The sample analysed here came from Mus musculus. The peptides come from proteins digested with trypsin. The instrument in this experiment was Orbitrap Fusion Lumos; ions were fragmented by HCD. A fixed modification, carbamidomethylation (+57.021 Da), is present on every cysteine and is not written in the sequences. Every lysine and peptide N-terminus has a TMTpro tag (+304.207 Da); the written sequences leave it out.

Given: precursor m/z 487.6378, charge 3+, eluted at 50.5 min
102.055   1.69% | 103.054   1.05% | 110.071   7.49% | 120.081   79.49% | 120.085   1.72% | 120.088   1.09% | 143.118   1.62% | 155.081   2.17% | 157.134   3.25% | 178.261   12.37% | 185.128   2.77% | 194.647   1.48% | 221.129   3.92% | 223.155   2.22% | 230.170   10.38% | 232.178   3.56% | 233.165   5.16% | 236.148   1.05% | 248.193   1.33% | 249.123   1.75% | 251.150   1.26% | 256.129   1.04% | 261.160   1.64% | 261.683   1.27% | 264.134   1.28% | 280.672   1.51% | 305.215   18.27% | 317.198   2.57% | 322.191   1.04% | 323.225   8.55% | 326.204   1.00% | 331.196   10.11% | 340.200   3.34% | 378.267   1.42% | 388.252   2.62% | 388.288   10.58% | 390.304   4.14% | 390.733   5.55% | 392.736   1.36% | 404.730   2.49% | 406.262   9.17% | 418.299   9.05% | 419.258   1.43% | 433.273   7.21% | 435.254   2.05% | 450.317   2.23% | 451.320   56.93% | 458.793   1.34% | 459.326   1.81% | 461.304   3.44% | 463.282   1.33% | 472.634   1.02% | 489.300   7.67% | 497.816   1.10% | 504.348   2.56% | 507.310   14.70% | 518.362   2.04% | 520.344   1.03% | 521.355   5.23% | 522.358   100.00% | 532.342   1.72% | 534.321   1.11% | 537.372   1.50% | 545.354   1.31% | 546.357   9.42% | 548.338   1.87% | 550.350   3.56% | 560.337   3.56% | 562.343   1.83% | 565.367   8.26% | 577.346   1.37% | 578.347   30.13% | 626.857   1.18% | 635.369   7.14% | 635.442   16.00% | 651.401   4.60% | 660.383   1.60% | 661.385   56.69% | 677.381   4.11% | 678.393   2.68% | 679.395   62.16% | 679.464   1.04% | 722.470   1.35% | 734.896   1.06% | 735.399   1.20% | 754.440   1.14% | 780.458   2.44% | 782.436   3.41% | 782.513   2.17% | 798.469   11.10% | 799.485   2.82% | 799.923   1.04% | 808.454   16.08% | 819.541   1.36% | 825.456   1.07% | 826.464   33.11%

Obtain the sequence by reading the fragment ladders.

Given a precursor m/z of 487.6378 and a charge of 3+, the neutral mass equals 1459.892 Da.

y ladder as read from the C-terminus, with water plus a proton (19.018) as the base:
y1 451.320: +432.302 = K(+304.21)
y2 522.358: +71.038 = A
y3 635.442: +113.084 = L/I
y4 782.513: +147.071 = F
The last y ion falls 678.39 short of MH+, which corresponds to an unassigned stretch

Reading from the N-terminal end, the b series starts at a proton (1.007):
b1 406.262: +405.255 = T with the terminal +304.21
b2 507.310: +101.048 = T
b3 578.347: +71.037 = A
b4 679.395: +101.048 = T
b5 826.464: +147.069 = F
Step from the last b ion to MH+ less water: 616.42 = an unassigned stretch

The matched peptide is TTATFIAK, calculated mass 1459.890 Da. Note that the steps do not separate L from I.

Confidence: 99%
Peak assignments: 120.081: imm. F; 157.134: int(IA-CO); 185.128: int(IA); 221.129: int(TF-CO); 233.165: int(FI-CO); 249.123: int(TF); 261.160: int(FI); 261.683: y(2)++; 305.215: cleaved tag; 378.267: a(1); 406.262: b(1); 433.273: y(5)-H2O++; 451.320: y(1); 489.300: b(2)-H2O; 504.348: y(2)-H2O; 507.310: b(2); 522.358: y(2); 550.350: a(3); 560.337: b(3)-H2O; 578.347: b(3); 635.442: y(3); 651.401: a(4); 661.385: b(4)-H2O; 679.395: b(4); 782.513: y(4); 798.469: a(5); 808.454: b(5)-H2O; 826.464: b(5)